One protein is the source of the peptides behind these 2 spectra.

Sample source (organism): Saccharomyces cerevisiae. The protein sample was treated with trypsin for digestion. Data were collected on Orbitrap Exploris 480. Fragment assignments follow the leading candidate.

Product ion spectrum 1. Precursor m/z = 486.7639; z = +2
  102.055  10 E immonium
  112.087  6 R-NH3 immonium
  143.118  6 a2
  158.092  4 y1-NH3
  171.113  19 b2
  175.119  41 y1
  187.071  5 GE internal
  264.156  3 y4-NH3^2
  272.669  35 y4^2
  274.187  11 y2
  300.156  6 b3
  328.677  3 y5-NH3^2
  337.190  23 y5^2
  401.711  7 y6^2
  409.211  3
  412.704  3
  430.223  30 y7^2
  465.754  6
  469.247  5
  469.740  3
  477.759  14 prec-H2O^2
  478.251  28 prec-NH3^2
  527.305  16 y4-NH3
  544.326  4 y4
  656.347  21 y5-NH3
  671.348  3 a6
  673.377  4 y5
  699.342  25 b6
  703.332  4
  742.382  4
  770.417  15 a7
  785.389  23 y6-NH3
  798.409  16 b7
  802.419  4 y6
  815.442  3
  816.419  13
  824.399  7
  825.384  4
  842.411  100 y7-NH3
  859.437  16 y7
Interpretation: LGEENRVR (high, 99%)

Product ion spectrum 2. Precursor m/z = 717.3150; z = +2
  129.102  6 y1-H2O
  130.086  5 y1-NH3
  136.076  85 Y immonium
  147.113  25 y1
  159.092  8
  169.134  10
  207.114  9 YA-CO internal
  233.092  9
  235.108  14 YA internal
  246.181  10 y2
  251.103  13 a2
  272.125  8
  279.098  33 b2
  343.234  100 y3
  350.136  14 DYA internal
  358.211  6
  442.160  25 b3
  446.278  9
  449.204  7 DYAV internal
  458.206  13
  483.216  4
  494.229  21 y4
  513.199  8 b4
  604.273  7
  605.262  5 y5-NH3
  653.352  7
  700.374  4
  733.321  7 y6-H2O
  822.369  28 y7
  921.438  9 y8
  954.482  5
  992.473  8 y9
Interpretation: YDYAVAEQC(triox)PVK (fairly high, 90%)

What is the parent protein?
Cytochrome b-c1 complex subunit 2, mitochondrial (QCR2, P07257).

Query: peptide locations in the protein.
YDYAVAEQCPVK (129-140), LGEENRVR (225-232).

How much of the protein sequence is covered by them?
5% of the sequence (20 out of 368 residues).